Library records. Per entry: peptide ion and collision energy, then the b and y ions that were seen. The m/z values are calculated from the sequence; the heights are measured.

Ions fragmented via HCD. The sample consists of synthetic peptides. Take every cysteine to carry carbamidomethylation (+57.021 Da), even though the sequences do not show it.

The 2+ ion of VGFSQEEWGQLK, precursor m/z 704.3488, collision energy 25
147.113 31 y1+
157.097 20 b2+
260.197 38 y2+
304.166 34 b3+
388.255 10 y3+
391.198 19 b4+
445.277 70 y4+
509.254 11 y8++
519.256 18 b5+
552.770 31 y9++
626.304 59 y10++
631.356 62 y5+
648.299 12 b6+
654.815 26 y11++
760.399 69 y6+
777.341 10 b7+
889.441 98 y7+
963.421 10 b8+
1017.500 50 y8+
1020.442 4 b9+
1104.532 100 y9+
1148.501 7 b10+
1251.600 14 y10+
1261.585 9 b11+
1308.622 28 y11+

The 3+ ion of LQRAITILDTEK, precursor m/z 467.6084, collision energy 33
147.113 20 y1+
199.629 4 b3++
235.148 9 b4++
242.150 3 b2+
276.155 14 y2+
291.690 3 b5++
303.161 3 y5++
342.214 7 b6++
359.703 1 y6++
377.203 43 y3+
398.251 14 b3+
398.756 1 b7++
466.769 1 y8++
469.288 35 b4+
492.230 56 y4+
563.335 1 b10++
580.338 9 y10++
582.372 33 b5+
605.314 100 y5+
644.367 25 y11++
683.420 55 b6+
718.398 28 y6+
796.504 21 b7+
819.446 23 y7+
932.530 1 y8+
1003.567 1 y9+
1024.615 1 b9+

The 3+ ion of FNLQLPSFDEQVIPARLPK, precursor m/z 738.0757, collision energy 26
147.113 7 y1+
244.166 3 y2+
262.119 35 b2+
341.224 4 y6++
375.203 13 b3+
503.261 8 b4+
616.345 8 b5+
681.441 32 y6+
706.898 2 y12++
750.414 3 y13++
794.525 8 y7+
798.941 100 y14++
855.483 45 y15++
893.593 2 y8+
919.512 29 y16++
976.054 25 y17++
1033.076 3 y18++
1062.526 2 b9+
1319.627 2 b11+
1699.869 2 b15+